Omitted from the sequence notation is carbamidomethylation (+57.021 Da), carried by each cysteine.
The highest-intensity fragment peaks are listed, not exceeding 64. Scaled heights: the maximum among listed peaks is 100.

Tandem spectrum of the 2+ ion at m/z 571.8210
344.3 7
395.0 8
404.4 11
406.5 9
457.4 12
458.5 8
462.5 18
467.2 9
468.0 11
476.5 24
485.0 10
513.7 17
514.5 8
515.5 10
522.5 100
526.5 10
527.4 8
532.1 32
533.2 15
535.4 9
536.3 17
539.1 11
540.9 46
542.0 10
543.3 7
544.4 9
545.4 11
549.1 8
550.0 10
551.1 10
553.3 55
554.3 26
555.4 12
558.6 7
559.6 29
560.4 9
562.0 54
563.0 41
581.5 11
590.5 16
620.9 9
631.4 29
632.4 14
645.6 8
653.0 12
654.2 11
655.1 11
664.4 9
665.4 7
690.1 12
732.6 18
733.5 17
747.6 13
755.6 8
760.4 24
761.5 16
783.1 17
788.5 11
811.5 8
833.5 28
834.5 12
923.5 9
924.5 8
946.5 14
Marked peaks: y6 (732.6), y7 +T (833.5), y8 +I (946.5), y9++ +P (522.5), y7 iso1 (834.5)
Likeliest peptide: VPITNCAIVR (confidence 98%)
Molecular formula: C49H87N15O14S
Monoisotopic mass: 1141.6278 Da
Error: -0.3 ppm
Matched intensity: 16%
Backbone bonds with an ion: 4 of 9
Neutral mass: 1141.627 Da

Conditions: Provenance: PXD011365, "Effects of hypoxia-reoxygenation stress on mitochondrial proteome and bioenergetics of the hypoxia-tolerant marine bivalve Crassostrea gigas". The sample is from Magallana gigas. The sample: material: gill mitochondria; extract: phosphoprotein-enriched mitochondrial proteins. Protease for the digest: trypsin. The fragment scans are low resolution (about ±0.5 m/z).